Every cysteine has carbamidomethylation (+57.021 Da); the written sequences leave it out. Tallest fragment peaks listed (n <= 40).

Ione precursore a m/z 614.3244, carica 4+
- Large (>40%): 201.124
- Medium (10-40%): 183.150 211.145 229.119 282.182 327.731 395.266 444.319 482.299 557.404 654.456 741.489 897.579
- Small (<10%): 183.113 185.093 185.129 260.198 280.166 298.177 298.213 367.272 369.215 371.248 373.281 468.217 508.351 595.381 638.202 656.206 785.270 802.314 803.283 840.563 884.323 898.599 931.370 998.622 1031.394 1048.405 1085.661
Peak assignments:
| m/z | ion |
|---|---|
| 260.20 | y(2) +IK |
| 373.28 | y(3) +L |
| 444.32 | y(4) +A |
| 557.40 | y(5) +L |
| 654.46 | y(6) +P |
| 327.73 | y(6)(2+) |
| 741.49 | y(7) +S |
| 371.25 | y(7)(2+) |
| 840.56 | y(8) +V |
| 897.58 | y(9) +G |
| 998.62 | y(10) +T |
| 1085.66 | y(11) +S |
| 229.12 | b(2) +DL |
| 884.32 | b(7) |
| 1031.39 | b(8) +F |
| 201.12 | a(2) |
| 183.15 | internal-PI-CO |
| 185.09 | internal-SP |
| 185.13 | internal-LA |
| 211.15 | internal-PI |
| 280.17 | internal-PIS-H2O |
| 282.18 | internal-PLA |
| 298.18 | internal-PIS |
| 298.21 | internal-LAL |
| 369.22 | internal-SPLA |
| 395.27 | internal-PLAL |
| 508.35 | internal-PLALI |
Sequences that fit:
1) DLENCDHFKPISTGVSPLALIK, confident, 99%
Mods: only the fixed ones
Molecular formula: C109H176N28O34S
Error: +2.5 ppm
Share of listed intensity explained: 87%

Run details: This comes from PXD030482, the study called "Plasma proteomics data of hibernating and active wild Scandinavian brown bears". Material from Ursus arctos arctos was analysed. Proteins were cut into peptides with trypsin. Fragmentation: HCD; instrument: Q Exactive HF.